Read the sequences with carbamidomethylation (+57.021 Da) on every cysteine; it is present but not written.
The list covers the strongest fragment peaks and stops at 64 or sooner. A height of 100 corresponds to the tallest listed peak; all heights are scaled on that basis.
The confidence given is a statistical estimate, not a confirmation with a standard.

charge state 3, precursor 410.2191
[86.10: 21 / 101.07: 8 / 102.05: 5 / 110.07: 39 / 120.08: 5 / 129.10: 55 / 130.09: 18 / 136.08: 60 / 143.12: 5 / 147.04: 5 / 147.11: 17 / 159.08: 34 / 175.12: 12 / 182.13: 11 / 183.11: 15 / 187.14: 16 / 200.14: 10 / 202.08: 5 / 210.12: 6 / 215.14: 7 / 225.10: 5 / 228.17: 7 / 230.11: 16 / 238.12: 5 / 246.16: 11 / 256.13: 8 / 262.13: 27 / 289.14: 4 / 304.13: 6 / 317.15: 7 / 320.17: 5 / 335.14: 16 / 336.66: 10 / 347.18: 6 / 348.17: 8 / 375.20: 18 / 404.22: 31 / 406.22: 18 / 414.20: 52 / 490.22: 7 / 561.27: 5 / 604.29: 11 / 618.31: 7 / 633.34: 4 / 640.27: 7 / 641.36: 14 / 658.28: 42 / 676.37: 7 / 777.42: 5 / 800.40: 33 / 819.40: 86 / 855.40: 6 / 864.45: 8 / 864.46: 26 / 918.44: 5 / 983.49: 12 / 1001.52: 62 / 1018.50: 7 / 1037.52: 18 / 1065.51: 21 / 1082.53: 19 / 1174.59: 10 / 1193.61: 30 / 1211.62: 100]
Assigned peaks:
101.07	a1
102.05	immonium E
110.07	immonium H
120.08	immonium F
129.10	y1-H2O
130.09	y1-NH3
147.11	y1
200.14	a2
210.12	b2-H2O
347.18	b3-H2O
348.17	b3-NH3
404.22	precursor-H2O 3+
676.37	y5
777.42	y6
864.46	y7
918.44	b8-NH3
983.49	y8-H2O
1001.52	y8
1065.51	b9-NH3
1082.53	b9
Peptide: QVHSTERPFK
Reliability: high, 99%
Modifications: none | Molecular formula: C54H85N17O16 | Error: -0.4 ppm | Matched intensity: 31% | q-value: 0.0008 | Measured neutral mass: 1227.635 Da | Order not fixed by the main ion series: Q1-V2, E6-F9

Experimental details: The proteins had been digested by trypsin. Instrument for these spectra: Q Exactive Plus.